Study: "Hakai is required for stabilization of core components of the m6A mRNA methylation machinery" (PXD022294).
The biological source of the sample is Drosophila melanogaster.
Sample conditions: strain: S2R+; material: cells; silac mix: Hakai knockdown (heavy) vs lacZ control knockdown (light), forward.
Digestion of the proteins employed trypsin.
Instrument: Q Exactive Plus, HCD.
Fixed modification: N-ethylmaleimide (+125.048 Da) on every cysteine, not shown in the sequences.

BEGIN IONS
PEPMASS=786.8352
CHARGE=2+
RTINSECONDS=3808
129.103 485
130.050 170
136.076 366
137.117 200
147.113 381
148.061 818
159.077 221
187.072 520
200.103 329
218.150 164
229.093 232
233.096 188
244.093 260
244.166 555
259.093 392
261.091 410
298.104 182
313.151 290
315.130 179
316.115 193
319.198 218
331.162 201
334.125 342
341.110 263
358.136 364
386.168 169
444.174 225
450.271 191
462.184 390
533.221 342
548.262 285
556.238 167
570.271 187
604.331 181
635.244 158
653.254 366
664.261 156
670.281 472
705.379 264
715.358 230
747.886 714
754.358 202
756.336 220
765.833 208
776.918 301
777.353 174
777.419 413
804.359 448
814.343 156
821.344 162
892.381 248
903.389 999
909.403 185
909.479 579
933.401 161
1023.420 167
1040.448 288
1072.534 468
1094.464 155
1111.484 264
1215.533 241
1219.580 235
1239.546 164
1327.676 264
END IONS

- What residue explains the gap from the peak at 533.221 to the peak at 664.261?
  The gap comes to 131.040. The residue that fits is methionine (M), residue mass 131.040.

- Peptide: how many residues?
  16 residues long.

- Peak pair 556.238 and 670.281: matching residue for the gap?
  Gap: 114.043 | Match: asparagine (N) | Residue mass: 114.043

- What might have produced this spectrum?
  #1 GGNEPTNPAAMAQGQ[Deamidated]E [0.98]

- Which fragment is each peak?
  [(130.050, "y1-H2O"), (148.061, "y1"), (159.077, "GQ[Deamidated]-CO internal"), (187.072, "GQ[Deamidated] internal"), (200.103, "AQ internal"), (229.093, "b3"), (244.093, "NE internal"), (259.093, "y2-H2O"), (313.151, "PTN internal"), (315.130, "QGQ[Deamidated] internal"), (316.115, "y3-H2O"), (334.125, "y3"), (341.110, "b4-NH3"), (358.136, "b4"), (386.168, "AQGQ[Deamidated] internal"), (444.174, "y4-H2O"), (462.184, "y4"), (533.221, "y5"), (556.238, "b6"), (570.271, "PAAMAQ internal"), (653.254, "b7-NH3"), (664.261, "y6"), (670.281, "b7"), (821.344, "b9-NH3"), (892.381, "b10-NH3"), (903.389, "y9"), (909.403, "b10"), (1023.420, "b11-NH3"), (1040.448, "b11"), (1094.464, "b12-NH3"), (1111.484, "b12"), (1215.533, "y12"), (1239.546, "b13")]